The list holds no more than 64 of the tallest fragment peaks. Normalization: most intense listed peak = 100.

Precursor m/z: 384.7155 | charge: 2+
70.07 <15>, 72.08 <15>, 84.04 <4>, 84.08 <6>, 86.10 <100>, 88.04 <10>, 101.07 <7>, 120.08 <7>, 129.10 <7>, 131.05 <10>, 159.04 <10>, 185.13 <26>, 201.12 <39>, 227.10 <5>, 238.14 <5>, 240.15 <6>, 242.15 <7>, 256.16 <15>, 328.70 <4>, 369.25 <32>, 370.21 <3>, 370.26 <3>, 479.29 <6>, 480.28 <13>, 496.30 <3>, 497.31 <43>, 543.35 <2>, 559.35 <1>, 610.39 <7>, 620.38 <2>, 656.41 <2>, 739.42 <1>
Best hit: SLTPNAR[+10.0083]
Confidence in the match: 95%
PTMs: a heavy SILAC label on R7
Elemental formula: C25[13C]6H55N7[15N]4O11
Theoretical neutral mass: 767.4165 Da
Error: -0.1 ppm
Bonds covered: 4 of 6
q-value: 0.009
Precursor neutral mass: 767.416 Da
Matched peaks:
70.07 <15> [imm. P], 72.08 <15> [unassigned], 84.04 <4> [unassigned], 84.08 <6> [unassigned], 86.10 <100> [imm. L/I], 88.04 <10> [unassigned], 101.07 <7> [unassigned], 120.08 <7> [unassigned], 129.10 <7> [unassigned], 131.05 <10> [unassigned], 159.04 <10> [unassigned], 185.13 <26> [y1], 201.12 <39> [b2], 227.10 <5> [unassigned], 238.14 <5> [unassigned], 240.15 <6> [unassigned], 242.15 <7> [unassigned], 256.16 <15> [y2], 328.70 <4> [unassigned], 369.25 <32> [unassigned], 370.21 <3> [y3], 370.26 <3> [unassigned], 479.29 <6> [unassigned], 480.28 <13> [unassigned], 496.30 <3> [unassigned], 497.31 <43> [unassigned], 543.35 <2> [unassigned], 559.35 <1> [unassigned], 610.39 <7> [unassigned], 620.38 <2> [unassigned], 656.41 <2> [unassigned], 739.42 <1> [unassigned]

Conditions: The sample was prepared from Mus musculus. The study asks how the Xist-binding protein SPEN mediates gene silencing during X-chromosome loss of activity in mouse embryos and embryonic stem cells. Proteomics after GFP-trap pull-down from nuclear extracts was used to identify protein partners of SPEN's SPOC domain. Recorded for this sample: material: nuclear extract; extract: GFP-trap immunoprecipitate. The protein sample was treated with trypsin for digestion. MS/MS on Q Exactive HF-X, fragmentation by HCD.